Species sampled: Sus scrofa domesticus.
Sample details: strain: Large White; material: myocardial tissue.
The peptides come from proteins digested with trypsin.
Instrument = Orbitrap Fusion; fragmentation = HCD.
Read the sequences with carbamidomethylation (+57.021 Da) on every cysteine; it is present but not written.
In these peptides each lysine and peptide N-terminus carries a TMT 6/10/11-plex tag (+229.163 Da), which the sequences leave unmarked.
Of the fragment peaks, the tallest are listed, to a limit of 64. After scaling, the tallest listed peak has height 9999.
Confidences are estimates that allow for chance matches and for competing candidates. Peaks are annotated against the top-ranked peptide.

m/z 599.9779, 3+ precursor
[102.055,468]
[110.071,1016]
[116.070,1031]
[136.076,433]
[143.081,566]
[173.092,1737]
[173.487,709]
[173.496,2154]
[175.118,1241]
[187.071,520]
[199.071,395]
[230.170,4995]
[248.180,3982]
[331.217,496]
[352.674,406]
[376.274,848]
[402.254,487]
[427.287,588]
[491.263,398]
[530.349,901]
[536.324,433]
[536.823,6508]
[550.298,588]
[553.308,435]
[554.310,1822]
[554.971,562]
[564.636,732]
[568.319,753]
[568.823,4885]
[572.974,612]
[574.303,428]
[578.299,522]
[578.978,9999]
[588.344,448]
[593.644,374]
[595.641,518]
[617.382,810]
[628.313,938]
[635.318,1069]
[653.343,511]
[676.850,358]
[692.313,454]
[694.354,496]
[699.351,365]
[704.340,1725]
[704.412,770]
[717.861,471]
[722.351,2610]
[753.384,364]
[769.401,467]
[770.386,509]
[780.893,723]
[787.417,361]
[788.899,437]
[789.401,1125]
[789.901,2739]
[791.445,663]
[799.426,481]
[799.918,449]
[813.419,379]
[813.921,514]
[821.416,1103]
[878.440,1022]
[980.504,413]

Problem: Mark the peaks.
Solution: 116.070 y1 +P | 173.092 y2 +G | 530.349 y3 +K | 617.382 y4 +S | 704.412 y5 +S | 791.445 y6 +S | 491.263 b3 +SSS | 578.299 b4 +S | 635.318 b5 +G | 722.351 b6 +S | 821.416 b7 +V | 878.440 b8 +G | 813.419 b13^2 | 704.340 b6-H2O | 550.298 a4 | 694.354 a6 | 102.055 Imm-E | 230.170 whole tag | 813.921 b13^2 isotope

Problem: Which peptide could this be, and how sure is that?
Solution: SSSSGSVGESSSKGP [near certain, 99%]

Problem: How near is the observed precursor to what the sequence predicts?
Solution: m/z calculated: 599.9792. Resulting error: -2.2 ppm.

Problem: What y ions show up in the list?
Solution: y1, y2, y3, y4, y5 and y6.

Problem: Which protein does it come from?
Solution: Keratin, type I cytoskeletal 10 (KRT10, P13645, Homo sapiens), residues 568 to 582.

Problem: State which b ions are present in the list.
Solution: b3, b4, b5, b6, b7, b8 and b13.